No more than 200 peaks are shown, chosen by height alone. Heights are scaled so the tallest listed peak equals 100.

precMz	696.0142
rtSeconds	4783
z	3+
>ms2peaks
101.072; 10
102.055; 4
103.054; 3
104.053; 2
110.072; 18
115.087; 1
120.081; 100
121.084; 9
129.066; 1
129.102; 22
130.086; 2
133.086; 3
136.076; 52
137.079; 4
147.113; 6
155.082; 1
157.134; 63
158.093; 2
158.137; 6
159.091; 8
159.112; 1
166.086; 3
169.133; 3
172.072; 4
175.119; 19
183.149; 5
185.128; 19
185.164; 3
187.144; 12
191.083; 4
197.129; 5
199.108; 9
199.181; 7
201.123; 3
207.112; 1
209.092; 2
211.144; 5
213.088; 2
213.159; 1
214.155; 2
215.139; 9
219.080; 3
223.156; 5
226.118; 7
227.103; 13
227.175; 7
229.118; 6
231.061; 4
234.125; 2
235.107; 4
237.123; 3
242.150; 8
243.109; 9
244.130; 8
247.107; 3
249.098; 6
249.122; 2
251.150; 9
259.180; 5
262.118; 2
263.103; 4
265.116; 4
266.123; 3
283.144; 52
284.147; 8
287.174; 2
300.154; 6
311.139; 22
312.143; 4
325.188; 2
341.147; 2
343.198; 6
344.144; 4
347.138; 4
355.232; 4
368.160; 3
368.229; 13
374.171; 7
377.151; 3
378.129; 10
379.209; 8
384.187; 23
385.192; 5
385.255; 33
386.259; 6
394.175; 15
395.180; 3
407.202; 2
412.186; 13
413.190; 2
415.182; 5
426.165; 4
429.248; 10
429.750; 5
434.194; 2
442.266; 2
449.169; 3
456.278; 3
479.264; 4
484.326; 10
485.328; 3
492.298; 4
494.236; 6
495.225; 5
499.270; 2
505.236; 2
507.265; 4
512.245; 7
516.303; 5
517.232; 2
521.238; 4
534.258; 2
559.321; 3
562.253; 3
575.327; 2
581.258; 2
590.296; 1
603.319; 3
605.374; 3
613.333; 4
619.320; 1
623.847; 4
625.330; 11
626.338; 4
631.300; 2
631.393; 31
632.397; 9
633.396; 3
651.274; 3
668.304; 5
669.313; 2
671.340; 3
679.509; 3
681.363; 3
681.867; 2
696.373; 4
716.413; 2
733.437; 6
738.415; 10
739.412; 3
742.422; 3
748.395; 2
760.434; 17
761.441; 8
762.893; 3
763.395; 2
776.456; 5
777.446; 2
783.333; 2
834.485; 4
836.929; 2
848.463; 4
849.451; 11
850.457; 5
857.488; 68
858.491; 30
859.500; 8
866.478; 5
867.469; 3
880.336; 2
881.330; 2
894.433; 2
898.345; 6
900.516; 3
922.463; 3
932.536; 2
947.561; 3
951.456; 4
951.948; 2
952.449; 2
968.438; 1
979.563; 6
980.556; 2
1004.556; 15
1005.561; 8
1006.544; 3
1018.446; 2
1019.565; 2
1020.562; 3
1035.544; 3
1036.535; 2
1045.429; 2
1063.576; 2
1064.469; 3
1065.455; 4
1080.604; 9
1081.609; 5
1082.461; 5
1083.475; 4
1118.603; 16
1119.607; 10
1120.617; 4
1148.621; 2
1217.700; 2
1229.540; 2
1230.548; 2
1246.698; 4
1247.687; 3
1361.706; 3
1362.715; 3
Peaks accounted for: 175.119 (y1 +R); 385.255 (y3 +PL); 484.326 (y4 +V); 631.393 (y5 +F); 760.434 (y6 +E); 857.488 (y7 +P); 429.248 (y7^2); 1004.556 (y8 +F); 1118.603 (y9 +N); 1246.698 (y10 +K); 623.847 (y10^2); 1361.706 (y11 +D); 681.363 (y11^2); 762.893 (y12^2 +Y); 951.456 (y15^2 +DDF); 185.128 (b2 +AL); 300.154 (b3 +D); 415.182 (b4 +D); 562.253 (b5 +F); 968.438 (b8 +YDK); 1229.540 (b10 +NF); 158.093 (y1-NH3); 368.229 (y3-NH3); 742.422 (y6-H2O); 1064.469 (b9-H2O); 1065.455 (b9-NH3); 157.134 (a2); 534.258 (a5); 169.133 (int. VP-CO); 183.149 (int. PL-CO); 197.129 (int. VP); 199.108 (int. PE-CO); 201.123 (int. LD-CO); 209.092 (int. PE-H2O); 211.144 (int. PL); 227.103 (int. PE); 229.118 (int. LD); 231.061 (int. DD); 234.125 (int. NF-CO); 235.107 (int. DF-CO); 244.130 (int. DK); 262.118 (int. NF); 263.103 (int. DF); 283.144 (int. FY-CO); 311.139 (int. FY); 344.144 (int. LDD); 374.171 (int. FPE); 378.129 (int. DDF); 426.165 (int. DFY); 505.236 (int. DKNF); 521.238 (int. YDKN); 102.055 (Imm-E); 120.081 (Imm-F); 136.076 (Imm-Y); 121.084 (Imm-F M+1); 137.079 (Imm-Y M+1); 158.137 (a2 M+1); 284.147 (int. FY-CO M+1); 312.143 (int. FY M+1); 386.259 (y3 M+1); 429.750 (y7^2 M+1); 485.328 (y4 M+1); 632.397 (y5 M+1); 633.396 (y5 M+2); 681.867 (y11^2 M+1); 761.441 (y6 M+1); 763.395 (y12^2 M+1); 858.491 (y7 M+1); 859.500 (y7 M+2); 1005.561 (y8 M+1); 1119.607 (y9 M+1); 1120.617 (y9 M+2); 1230.548 (b10 M+1); 1362.715 (y11 M+1)
Call: ALDDFYDKNFPEFVPLR
Certainty: secure, 99%
Mods: none
Chemical formula: C99H140N22O28
Precursor error: +0.0 ppm
Share of listed intensity explained: 60%
Bond coverage: 14 of 16
Protein match: V-type proton ATPase catalytic subunit A isoform 2 (Vha68-2, Q27331)
Taxon: Drosophila melanogaster
Measured neutral mass: 2085.021 Da

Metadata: This sample is of Drosophila melanogaster origin. Protease: trypsin. MS2 spectra: HCD, acquired on Q Exactive.